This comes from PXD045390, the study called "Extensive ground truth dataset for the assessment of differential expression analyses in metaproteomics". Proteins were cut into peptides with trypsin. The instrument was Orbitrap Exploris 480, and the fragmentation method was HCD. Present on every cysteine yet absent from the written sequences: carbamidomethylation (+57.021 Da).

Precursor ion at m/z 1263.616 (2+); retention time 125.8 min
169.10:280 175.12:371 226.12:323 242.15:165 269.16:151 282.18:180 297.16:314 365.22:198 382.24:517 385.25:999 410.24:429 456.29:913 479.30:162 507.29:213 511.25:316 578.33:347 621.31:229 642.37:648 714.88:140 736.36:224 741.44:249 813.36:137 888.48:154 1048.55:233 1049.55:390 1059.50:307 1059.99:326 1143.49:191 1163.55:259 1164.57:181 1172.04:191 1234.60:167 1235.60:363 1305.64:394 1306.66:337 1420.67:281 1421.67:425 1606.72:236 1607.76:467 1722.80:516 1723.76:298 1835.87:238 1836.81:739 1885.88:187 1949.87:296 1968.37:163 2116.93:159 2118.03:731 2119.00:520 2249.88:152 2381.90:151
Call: LAGPAPALNDWDAADCFVWAPLR (0.50); LAGPAPAINDWDAADCFVWAPLR (0.50)
Marked peaks, taking the likeliest candidate:
y1 175.12
internal AGP 226.12
b3 242.15
internal PAL 282.18
internal AGPA 297.16
a5 382.24
y3 385.25
b5 410.24
y4 456.29
a6 479.30
b6 507.29
internal PALND 511.25
b7 578.33
y5 642.37
y6 741.44
y8 1048.55
y9 1163.55
y10 1234.60
y11 1305.64
y12 1420.67
y12 iso1 1421.67
y13 1606.72